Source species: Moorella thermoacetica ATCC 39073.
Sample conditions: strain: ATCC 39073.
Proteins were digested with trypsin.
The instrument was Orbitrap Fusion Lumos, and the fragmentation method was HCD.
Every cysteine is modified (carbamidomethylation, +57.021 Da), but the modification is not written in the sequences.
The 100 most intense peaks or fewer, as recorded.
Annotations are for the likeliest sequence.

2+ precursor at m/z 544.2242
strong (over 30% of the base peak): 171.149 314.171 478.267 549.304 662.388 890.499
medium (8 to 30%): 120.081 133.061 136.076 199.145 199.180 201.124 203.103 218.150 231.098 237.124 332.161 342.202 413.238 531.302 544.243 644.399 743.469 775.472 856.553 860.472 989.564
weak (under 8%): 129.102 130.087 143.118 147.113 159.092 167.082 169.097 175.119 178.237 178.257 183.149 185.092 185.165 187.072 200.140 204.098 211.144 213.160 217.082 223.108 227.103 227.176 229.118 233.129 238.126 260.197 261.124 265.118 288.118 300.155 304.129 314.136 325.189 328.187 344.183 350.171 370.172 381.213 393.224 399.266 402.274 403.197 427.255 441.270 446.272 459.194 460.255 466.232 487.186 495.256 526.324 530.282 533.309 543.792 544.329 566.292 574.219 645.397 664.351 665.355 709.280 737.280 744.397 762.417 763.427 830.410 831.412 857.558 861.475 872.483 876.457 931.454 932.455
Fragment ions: 120.081 immonium F | 133.061 y1 | 136.076 immonium Y | 167.082 b2-H2O | 185.092 b2 | 187.072 y2-NH3 | 204.098 y2 | 314.136 b3 | 574.219 b5 | 737.280 b6
Top hit: SPEMEYFAN 70%